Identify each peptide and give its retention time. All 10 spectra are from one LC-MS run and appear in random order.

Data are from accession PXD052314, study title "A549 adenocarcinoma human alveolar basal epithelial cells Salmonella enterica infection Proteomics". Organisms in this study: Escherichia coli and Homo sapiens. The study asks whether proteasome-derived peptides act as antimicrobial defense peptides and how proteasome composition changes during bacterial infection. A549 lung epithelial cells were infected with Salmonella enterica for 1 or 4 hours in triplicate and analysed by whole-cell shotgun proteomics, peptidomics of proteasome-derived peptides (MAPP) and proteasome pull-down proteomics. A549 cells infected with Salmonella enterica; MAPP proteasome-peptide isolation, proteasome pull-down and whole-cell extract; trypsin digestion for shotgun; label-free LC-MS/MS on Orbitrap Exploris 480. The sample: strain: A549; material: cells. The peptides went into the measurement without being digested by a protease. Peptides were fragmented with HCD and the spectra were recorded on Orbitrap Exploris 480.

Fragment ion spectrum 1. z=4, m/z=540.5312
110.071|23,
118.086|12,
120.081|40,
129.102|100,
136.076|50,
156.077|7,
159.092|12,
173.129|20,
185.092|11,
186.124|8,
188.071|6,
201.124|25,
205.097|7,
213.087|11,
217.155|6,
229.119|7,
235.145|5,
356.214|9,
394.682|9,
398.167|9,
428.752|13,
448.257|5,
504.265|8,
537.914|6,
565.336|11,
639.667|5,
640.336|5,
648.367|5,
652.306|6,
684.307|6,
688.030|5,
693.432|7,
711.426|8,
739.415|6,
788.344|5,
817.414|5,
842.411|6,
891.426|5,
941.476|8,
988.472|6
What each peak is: y1 = 118.086, y2 = 217.155, y5 = 565.336, y6 = 693.432, y7++ = 428.752, y18+++ = 688.030, b2 = 213.087, b4 = 398.167, b7 = 788.344, b7++ = 394.682, b9 = 988.472, b12++ = 652.306, a2 = 185.092, int. GKYV = 448.257, immonium F = 120.081, immonium Y = 136.076
First choice: PDGQFKDISLSDYKGKYVV, high
RT: 57.1 min

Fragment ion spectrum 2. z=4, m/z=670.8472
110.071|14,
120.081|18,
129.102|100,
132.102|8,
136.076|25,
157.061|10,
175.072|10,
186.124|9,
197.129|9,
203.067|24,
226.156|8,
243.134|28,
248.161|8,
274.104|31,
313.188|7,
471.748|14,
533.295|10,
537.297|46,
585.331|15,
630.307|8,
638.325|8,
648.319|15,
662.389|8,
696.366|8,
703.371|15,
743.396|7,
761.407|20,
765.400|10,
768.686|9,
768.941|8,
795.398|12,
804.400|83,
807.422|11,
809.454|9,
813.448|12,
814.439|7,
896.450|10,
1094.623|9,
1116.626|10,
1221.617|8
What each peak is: y1 = 132.102, y5 = 533.295, y6 = 648.319, y7 = 761.407, y10++ = 537.297, y20+++ = 765.400, b2 = 203.067, b3 = 274.104, b6 = 630.307, b7 = 743.396, b12++ = 696.366, b14++ = 804.400, b16++ = 896.450, b22+++ = 807.422, y2-H2O = 243.134, b14-H2O++ = 795.398, a2 = 175.072, int. GK = 186.124, int. PSK = 313.188, immonium Y = 136.076
First choice: SDALDKIRYESLTDPSKLDSGKEL, high
RT: 59.0 min

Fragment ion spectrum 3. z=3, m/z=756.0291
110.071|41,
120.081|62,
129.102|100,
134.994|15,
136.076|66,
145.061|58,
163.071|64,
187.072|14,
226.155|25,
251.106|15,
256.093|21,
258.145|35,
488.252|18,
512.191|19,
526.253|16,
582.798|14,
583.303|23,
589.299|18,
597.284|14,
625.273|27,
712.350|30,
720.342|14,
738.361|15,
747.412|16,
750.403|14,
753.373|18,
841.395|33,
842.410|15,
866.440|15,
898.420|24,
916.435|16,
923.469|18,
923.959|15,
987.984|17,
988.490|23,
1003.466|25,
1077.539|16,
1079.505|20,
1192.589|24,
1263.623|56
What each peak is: y2 = 163.071, y9 = 1003.466, b2 = 187.072, b5 = 512.191, b6 = 625.273, b7 = 753.373, b8 = 916.435, b9 = 1079.505, b10 = 1192.589, b11 = 1263.623, b16++ = 923.469, b17++ = 987.984, y2-H2O = 145.061, b8-H2O = 898.420, a6 = 597.284, int. PK = 226.155, int. PKIEDE = 712.350, immonium H = 110.071, immonium Y = 136.076, b17++ isotope = 988.490
First choice: ADMGHLKYYLAPKIEDEEGS, high
RT: 54.8 min

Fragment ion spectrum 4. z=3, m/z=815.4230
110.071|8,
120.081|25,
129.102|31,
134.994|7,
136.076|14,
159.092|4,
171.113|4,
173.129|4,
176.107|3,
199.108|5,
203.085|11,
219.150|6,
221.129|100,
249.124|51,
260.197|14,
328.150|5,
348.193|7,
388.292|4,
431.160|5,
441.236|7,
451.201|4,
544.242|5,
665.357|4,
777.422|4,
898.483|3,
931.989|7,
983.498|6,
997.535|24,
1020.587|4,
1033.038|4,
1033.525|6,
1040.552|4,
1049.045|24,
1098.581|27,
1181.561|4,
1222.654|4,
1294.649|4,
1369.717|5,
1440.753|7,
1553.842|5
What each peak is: y2 = 260.197, y3 = 388.292, y8 = 1020.587, y10 = 1222.654, y11 = 1369.717, y12 = 1440.753, y13 = 1553.842, y13++ = 777.422, y15++ = 898.483, y17++ = 997.535, y18++ = 1049.045, y19++ = 1098.581, b2 = 249.124, b3 = 348.193, b4 = 451.201, a2 = 221.129, int. PT-CO = 171.113, int. PT = 199.108, int. VC = 203.085, int. PTE = 328.150, int. CPTE = 431.160, int. PTEI = 441.236, immonium F = 120.081
First choice: TFVCPTEIIAFSDRAEEFKKL, high
RT: 82.4 min

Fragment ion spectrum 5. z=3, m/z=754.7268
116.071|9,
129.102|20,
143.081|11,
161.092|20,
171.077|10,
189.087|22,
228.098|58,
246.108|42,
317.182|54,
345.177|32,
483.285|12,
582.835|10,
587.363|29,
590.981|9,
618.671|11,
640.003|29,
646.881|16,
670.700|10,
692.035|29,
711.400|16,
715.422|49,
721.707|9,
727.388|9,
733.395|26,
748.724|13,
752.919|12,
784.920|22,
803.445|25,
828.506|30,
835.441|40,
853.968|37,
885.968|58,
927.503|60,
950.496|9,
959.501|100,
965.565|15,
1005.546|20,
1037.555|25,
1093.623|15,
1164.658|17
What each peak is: y6 = 587.363, y7 = 715.422, y8 = 828.506, y9 = 965.565, y9++ = 483.285, y11 = 1093.623, y12 = 1164.658, y12++ = 582.835, y13++ = 646.881, y14++ = 711.400, y15++ = 784.920, y16++ = 835.441, y17++ = 885.968, y18++ = 959.501, y20++ = 1037.555, y20+++ = 692.035, b2 = 189.087, b3 = 246.108, b4 = 345.177, y15-CH4SO++ = 752.919, y16-CH4SO++ = 803.445, y17-CH4SO++ = 853.968, y18-CH4SO++ = 927.503, y18-H2O++ = 950.496, y20-CH4SO++ = 1005.546, b2-H2O = 171.077, b3-H2O = 228.098, a2 = 161.092, a4 = 317.182, precursor-CH4SO+++ = 733.395, precursor-H2O+++ = 748.724
First choice: STGVFTTM(+15.99)EKAGAHLQGGAKRV, high
RT: 30.5 min

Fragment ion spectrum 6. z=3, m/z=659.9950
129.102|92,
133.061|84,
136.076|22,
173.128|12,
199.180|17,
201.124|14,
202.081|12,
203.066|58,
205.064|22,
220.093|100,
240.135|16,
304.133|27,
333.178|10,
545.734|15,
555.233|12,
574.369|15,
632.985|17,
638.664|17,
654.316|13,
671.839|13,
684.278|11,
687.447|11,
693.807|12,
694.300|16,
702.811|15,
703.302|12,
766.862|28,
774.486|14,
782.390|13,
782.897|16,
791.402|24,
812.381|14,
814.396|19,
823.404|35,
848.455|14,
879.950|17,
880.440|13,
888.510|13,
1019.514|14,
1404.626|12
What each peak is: y1 = 133.061, y2 = 220.093, y3 = 333.178, y6 = 687.447, y8 = 888.510, b2 = 205.064, b3 = 304.133, b5 = 555.233, b6 = 684.278, b7 = 812.381, b9++ = 545.734, b12 = 1404.626, b12++ = 702.811, b13++ = 766.862, b14++ = 823.404, b15++ = 879.950, y2-H2O = 202.081, y2-NH3 = 203.066, b3-CH4SO = 240.135, b12-H2O++ = 693.807, b12-NH3++ = 694.300, b14-H2O++ = 814.396, precursor-CH4SO+++ = 638.664, precursor-NH3+++ = 654.316, int. SL-CO = 173.128, int. SL = 201.124, immonium Y = 136.076
First choice: M(+15.99)GVNHEKYDNSLKIISN, high
RT: 37.9 min

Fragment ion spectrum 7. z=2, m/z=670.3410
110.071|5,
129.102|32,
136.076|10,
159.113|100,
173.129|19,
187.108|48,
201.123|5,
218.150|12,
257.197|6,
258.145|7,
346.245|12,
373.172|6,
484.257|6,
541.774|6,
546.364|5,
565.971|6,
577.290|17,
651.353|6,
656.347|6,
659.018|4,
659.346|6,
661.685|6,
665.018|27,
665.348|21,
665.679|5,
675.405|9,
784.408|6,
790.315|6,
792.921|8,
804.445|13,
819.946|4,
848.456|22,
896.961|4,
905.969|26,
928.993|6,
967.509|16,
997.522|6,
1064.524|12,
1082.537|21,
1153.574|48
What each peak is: y2 = 218.150, y3 = 346.245, y5 = 546.364, y6 = 675.405, y7 = 804.445, y8 = 967.509, y8++ = 484.257, y9 = 1082.537, y9++ = 541.774, y10 = 1153.574, y10++ = 577.290, b2 = 187.108, b3 = 258.145, b4 = 373.172, y2-NH3 = 201.123, y9-H2O = 1064.524, a2 = 159.113, int. KK = 257.197, immonium Y = 136.076
First choice: SVADYEETVKKA, high
RT: 33.4 min

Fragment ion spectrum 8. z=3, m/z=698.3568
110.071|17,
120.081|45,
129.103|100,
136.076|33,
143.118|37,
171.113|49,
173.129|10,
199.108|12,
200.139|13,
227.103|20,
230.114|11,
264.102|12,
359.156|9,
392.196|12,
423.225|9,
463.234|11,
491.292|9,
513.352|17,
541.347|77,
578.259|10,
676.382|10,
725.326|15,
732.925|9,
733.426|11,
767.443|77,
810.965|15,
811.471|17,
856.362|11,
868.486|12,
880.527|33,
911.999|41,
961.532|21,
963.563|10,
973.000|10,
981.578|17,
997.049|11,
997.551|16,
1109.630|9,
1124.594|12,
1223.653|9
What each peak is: y2 = 264.102, y3 = 392.196, y4 = 463.234, y5 = 578.259, y6 = 725.326, y7 = 856.362, b5 = 541.347, b7 = 767.443, b8 = 880.527, b9 = 981.578, b9++ = 491.292, b10 = 1109.630, b9-H2O = 963.563, a5 = 513.352, immonium F = 120.081
First choice: RALTVPELTQQMFDAKNM, high
RT: 73.1 min

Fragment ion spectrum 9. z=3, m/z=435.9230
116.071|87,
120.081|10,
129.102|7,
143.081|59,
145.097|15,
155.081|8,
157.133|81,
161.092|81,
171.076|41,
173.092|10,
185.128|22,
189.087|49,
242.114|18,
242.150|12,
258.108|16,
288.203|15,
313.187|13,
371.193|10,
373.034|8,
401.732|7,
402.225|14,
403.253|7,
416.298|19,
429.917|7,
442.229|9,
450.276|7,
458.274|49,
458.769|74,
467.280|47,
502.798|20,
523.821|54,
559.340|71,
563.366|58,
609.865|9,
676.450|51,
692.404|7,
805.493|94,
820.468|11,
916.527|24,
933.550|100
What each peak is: y2 = 288.203, y3 = 416.298, y4 = 563.366, y5 = 676.450, y6 = 805.493, y6++ = 403.253, y7 = 933.550, y7++ = 467.280, y8++ = 523.821, y9++ = 559.340, y10++ = 609.865, b2 = 189.087, y7-NH3 = 916.527, y7-H2O++ = 458.274, y7-NH3++ = 458.769, b2-H2O = 171.076, b3-H2O = 242.114, a2 = 161.092, precursor-H2O+++ = 429.917, int. TA-CO = 145.097, int. TA-H2O = 155.081, int. AI-CO = 157.133, int. TA = 173.092, int. AI = 185.128, int. IQ = 242.150, int. QE = 258.108, int. AIQ = 313.187, int. IQE = 371.193, int. AIQE = 442.229, immonium F = 120.081
First choice: STAIQELFKRI, high
RT: 73.5 min

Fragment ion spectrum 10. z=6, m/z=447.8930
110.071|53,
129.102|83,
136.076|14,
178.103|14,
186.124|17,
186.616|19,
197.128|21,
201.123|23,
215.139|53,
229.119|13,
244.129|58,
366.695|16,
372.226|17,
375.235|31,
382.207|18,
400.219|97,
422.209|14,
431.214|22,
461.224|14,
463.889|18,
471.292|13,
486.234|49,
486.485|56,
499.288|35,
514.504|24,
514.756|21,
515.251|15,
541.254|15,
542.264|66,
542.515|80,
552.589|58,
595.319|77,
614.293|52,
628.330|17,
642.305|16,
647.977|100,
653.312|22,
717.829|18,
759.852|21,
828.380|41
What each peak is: y3 = 375.235, y5 = 595.319, y6++ = 366.695, y7++ = 431.214, y11+++ = 463.889, y12++ = 759.852, y13++ = 828.380, y13+++ = 552.589, y15+++ = 614.293, y16+++ = 647.977, b2 = 244.129, b4 = 400.219, b5 = 499.288, b6 = 628.330, y7-H2O++ = 422.209, b4-H2O = 382.207, a4 = 372.226, a5 = 471.292, int. GK = 186.124, int. IT-H2O = 197.128, int. IS = 201.123, int. IT = 215.139, int. VE = 229.119, immonium H = 110.071, immonium Y = 136.076
First choice: KDGVVEITGKHEERQDEHGYISR, high
RT: 25.8 min